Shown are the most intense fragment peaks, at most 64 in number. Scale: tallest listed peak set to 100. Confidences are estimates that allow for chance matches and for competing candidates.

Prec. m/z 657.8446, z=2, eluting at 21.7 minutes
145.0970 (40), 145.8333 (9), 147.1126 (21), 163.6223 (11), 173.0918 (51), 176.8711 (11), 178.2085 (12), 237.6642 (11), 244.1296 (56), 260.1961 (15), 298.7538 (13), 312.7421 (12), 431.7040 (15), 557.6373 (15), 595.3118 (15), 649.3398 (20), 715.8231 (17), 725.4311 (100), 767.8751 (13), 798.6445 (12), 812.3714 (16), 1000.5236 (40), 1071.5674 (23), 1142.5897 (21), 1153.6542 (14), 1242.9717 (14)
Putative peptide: TAAAGW(diox)GHTVALK
Probability: 0.90
Molecular formula: C58H91N17O18
Monoisotopic mass: 1313.6728 Da
Matched intensity: 65%
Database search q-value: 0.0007
From protein: Regulator of chromosome condensation, RCC1 (Fjoh_1189, A5FKP6)
Position in protein: 73-85
Species: Flavobacterium johnsoniae
Neutral mass: 1313.675 Da
Matched peaks: y1 147.11 | y2 260.20 | y7 725.43 | y9 1000.52 | y10 1071.57 | y11 1142.59 | b2 173.09 | b3 244.13 | a2 145.10 | precursor-NH3 2+ 649.34

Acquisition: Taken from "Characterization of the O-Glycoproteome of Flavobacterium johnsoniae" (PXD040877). The biological material was derived from Flavobacterium johnsoniae UW101. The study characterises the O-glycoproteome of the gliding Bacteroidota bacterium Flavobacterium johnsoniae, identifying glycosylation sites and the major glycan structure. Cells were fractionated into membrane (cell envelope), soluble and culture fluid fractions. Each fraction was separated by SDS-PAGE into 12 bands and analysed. The sample: strain: UW101; extract: SDS-PAGE gel bands, trypsin digest. Digestion enzyme: trypsin. Instrument: Orbitrap Fusion Lumos.